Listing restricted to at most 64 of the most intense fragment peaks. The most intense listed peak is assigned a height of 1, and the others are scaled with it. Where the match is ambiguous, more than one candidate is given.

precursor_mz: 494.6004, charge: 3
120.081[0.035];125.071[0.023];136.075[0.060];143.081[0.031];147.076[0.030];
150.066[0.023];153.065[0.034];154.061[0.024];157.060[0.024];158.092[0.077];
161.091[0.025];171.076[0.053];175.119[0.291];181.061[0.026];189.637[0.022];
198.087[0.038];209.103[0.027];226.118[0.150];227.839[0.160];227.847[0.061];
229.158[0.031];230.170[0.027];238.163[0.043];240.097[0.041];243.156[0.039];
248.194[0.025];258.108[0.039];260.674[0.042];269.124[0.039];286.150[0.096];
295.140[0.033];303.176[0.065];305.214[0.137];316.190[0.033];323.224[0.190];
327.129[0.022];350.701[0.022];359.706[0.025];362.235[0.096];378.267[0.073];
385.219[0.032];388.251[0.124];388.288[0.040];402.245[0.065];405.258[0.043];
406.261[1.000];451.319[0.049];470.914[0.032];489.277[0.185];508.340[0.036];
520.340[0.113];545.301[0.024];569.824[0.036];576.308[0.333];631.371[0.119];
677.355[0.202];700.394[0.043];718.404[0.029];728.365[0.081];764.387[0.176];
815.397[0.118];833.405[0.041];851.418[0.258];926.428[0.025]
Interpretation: (tmtpro)-TPQSSTSSVQR [99%]
Modified residues: a TMTpro tag on the N-terminus | Formula: C54[13C]7H105N17[15N]2O23 | Calculated mass: 1480.7806 Da | Precursor error: -0.8 ppm | Matched intensity: 61% | Taxon: Homo sapiens | Precursor neutral mass: 1480.779 Da | Stretches of unproven order: P2-Q3
Annotation: [(158.092, "y1-NH3"), (175.119, "y1"), (226.118, "int. PQ"), (286.150, "y2-NH3"), (303.176, "y2"), (305.214, "intact tag"), (378.267, "a1"), (385.219, "y3-NH3"), (402.245, "y3"), (406.261, "b1"), (489.277, "y4"), (576.308, "y5"), (631.371, "b3"), (677.355, "y6"), (700.394, "b4-H2O"), (718.404, "b4"), (764.387, "y7"), (833.405, "y8-H2O"), (851.418, "y8")]

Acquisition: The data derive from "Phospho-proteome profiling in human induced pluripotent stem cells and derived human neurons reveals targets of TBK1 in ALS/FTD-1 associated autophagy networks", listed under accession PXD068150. Biological source: Homo sapiens. The sample: method: TMTpro 18-plex, Orbitrap HCD MS2. Proteolysis was carried out with trypsin. The spectra were recorded with HCD fragmentation.